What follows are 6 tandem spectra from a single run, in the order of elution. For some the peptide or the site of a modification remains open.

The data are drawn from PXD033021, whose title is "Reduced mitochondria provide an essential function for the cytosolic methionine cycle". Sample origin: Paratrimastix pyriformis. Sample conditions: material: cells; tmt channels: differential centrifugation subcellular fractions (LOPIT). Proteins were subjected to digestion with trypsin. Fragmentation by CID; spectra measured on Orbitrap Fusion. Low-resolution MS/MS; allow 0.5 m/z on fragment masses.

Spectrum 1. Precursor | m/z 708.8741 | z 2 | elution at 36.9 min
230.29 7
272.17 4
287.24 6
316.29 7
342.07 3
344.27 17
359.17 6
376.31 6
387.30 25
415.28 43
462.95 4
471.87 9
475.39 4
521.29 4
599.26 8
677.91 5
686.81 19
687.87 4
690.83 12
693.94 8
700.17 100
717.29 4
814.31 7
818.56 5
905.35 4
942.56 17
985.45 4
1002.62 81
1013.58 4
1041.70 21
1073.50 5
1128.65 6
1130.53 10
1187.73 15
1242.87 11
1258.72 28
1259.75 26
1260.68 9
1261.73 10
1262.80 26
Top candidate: [+229.1629]-GGAPSTNQVSNR
Probability correct: 99%
Alternative assignments: none
Fragment assignments: 272.17 -> y2-NH3, 287.24 -> b1, 316.29 -> a2, 344.27 -> b2, 376.31 -> y3, 387.30 -> a3, 415.28 -> b3, 475.39 -> y4, 599.26 -> b5, 700.17 -> precursor-H2O^2+, 717.29 -> y6, 814.31 -> b7, 818.56 -> y7, 905.35 -> y8, 942.56 -> b8, 985.45 -> y9-NH3, 1002.62 -> y9, 1013.58 -> a9, 1041.70 -> b9, 1073.50 -> y10, 1128.65 -> b10, 1130.53 -> y11, 1242.87 -> b11

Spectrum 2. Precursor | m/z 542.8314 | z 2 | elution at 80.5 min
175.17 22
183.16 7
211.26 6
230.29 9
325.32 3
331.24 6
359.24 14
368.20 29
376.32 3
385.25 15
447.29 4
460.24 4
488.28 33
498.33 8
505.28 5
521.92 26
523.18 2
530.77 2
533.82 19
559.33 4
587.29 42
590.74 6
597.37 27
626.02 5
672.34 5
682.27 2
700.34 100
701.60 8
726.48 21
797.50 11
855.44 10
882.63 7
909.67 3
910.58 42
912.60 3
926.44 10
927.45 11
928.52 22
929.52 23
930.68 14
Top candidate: [+229.1629]-EEVIPIR
Probability correct: 99%
Alternative assignments: none
Fragment assignments: 175.17 -> y1, 331.24 -> a1, 359.24 -> b1, 368.20 -> y3-NH3, 385.25 -> y3, 460.24 -> a2, 488.28 -> b2, 498.33 -> y4, 533.82 -> precursor-H2O^2+, 559.33 -> a3, 587.29 -> b3, 597.37 -> y5, 672.34 -> a4, 700.34 -> b4, 726.48 -> y6, 797.50 -> b5, 882.63 -> a6, 910.58 -> b6

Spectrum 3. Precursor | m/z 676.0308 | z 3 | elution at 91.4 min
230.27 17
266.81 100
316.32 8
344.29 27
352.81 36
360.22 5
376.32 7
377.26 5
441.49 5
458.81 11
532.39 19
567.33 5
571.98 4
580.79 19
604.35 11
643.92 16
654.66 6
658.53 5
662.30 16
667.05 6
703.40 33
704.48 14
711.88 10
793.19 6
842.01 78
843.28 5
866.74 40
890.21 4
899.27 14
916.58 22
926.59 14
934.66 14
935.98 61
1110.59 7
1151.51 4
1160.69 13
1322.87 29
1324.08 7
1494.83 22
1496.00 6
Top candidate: [+229.1629]-NPYVYPFPDGDK[+229.1629]R
Probability correct: 99%
Alternative assignments: none
Fragment assignments: 266.81 -> y2^2+, 316.32 -> a1, 344.29 -> b1, 352.81 -> y4^2+, 441.49 -> b2, 458.81 -> y6^2+, 532.39 -> y2, 571.98 -> y8-H2O^2+, 580.79 -> y8^2+, 604.35 -> b3, 662.30 -> y9^2+ or b9^2+, 703.40 -> b4, 704.48 -> y4, 711.88 -> y10^2+, 842.01 -> y12^2+, 916.58 -> y6, 926.59 -> b12^2+, 1110.59 -> b7, 1160.69 -> y8, 1322.87 -> b9, 1494.83 -> b11, 1496.00 -> b11 isotope

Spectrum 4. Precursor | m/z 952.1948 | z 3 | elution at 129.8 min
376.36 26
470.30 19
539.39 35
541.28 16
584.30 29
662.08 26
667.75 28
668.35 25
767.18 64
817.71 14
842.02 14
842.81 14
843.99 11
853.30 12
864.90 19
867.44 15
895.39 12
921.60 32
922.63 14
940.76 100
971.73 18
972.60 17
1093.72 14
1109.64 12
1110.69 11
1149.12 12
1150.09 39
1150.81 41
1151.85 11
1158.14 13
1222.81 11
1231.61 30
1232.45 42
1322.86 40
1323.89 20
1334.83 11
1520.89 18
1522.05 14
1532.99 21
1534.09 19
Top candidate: [+229.1629]-ASPVPWSPVATPTPGATSPSPVAPVVR
Probability correct: 90%
Alternative assignments: none
Fragment assignments: 470.30 -> y4, 541.28 -> y5, 584.30 -> b4, 662.08 -> b11^2+, 667.75 -> y14^2+, 767.18 -> y16^2+, 817.71 -> y17^2+, 853.30 -> y18^2+, 867.44 -> b6, 921.60 -> y9, 922.63 -> y9 isotope, 1109.64 -> y11, 1150.81 -> b9, 1151.85 -> b9 isotope, 1322.86 -> b11, 1323.89 -> b11 isotope, 1334.83 -> y14, 1520.89 -> b13, 1522.05 -> b13 isotope, 1532.99 -> y16, 1534.09 -> y16 isotope

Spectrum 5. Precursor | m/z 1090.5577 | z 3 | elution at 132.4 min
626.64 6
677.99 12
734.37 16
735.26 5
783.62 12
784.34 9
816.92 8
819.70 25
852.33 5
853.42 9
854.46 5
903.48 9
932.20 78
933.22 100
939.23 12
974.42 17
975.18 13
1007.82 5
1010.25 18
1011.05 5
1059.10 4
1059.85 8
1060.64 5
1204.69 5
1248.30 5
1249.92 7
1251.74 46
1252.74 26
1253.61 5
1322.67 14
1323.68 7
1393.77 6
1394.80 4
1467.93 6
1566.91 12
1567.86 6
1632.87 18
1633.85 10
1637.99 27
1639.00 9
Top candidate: [+229.1629]-GGPLGDGDSGLAAGIVAPAAAAPDGEGPGPEGLAR
Probability correct: 60%
Alternative assignments: none
Fragment assignments: 626.64 -> y13^2+, 677.99 -> b14^2+, 734.37 -> b15^2+, 783.62 -> b7, 816.92 -> y18^2+, 819.70 -> b17^2+, 853.42 -> y9, 854.46 -> y9 isotope, 903.48 -> b19^2+, 939.23 -> b20^2+, 974.42 -> b21^2+, 1010.25 -> b22^2+, 1251.74 -> y13, 1252.74 -> y13 isotope, 1322.67 -> y14, 1323.68 -> y14 isotope, 1393.77 -> y15, 1394.80 -> y15 isotope, 1467.93 -> b15, 1566.91 -> b16, 1567.86 -> b16 isotope, 1632.87 -> y18, 1633.85 -> y18 isotope, 1637.99 -> b17, 1639.00 -> b17 isotope

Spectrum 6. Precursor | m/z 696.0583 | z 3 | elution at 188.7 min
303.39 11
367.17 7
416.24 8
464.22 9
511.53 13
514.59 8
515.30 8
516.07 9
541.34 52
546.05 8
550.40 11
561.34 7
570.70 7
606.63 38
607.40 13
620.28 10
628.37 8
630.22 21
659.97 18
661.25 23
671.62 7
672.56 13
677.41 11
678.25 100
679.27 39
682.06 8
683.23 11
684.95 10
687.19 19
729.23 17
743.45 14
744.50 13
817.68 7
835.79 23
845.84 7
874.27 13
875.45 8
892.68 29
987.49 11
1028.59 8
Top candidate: [+229.1629]-NMIPELTALMIDVLQR
Probability correct: 90%
Alternative assignments: none
Fragment assignments: 416.24 -> y3, 515.30 -> y4, 541.34 -> b8-H2O^2+, 550.40 -> b8^2+, 606.63 -> b9^2+, 630.22 -> y5, 672.56 -> b10^2+, 729.23 -> b11^2+, 743.45 -> y6, 835.79 -> b13^2+, 874.27 -> y7, 875.45 -> y7 isotope, 892.68 -> b14^2+, 987.49 -> y8, 1028.59 -> b7